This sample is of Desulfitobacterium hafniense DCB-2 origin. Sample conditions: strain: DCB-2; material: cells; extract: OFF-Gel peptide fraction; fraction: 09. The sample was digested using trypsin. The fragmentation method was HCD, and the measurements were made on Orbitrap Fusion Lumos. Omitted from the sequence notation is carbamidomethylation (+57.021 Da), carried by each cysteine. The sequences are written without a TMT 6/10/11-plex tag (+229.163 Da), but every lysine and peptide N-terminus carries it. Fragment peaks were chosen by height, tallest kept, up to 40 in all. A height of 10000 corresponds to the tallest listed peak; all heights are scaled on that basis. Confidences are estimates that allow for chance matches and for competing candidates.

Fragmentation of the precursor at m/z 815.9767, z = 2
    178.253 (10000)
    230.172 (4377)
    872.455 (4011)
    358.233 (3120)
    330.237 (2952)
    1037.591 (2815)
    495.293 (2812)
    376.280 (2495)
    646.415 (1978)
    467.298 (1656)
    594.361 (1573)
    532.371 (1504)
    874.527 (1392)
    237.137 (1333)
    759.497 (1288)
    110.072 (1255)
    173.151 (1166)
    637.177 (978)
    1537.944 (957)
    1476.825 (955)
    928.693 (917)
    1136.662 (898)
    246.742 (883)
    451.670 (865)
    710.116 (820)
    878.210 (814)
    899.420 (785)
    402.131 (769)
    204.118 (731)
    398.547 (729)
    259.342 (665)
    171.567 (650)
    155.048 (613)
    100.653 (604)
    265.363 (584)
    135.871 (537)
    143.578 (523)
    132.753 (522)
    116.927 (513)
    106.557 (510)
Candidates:
#1 QHVYDINGVK	99%
Modifications: only the fixed ones | Theoretical neutral mass: 1629.9244 Da | Explained intensity: 57% | Bonds covered: 8 of 9 | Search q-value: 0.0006 | Organism: Desulfitobacterium hafniense | Observed mass: 1629.939 Da | Order taken from the database: G8-V9
Fragment ions:
376.280: y1
532.371: y3
646.415: y4
759.497: y5
874.527: y6
1037.591: y7
1136.662: y8
358.233: b1
495.293: b2
594.361: b3
872.455: b5
330.237: a1
467.298: a2
237.137: HV internal
110.072: imm H
230.172: tag ion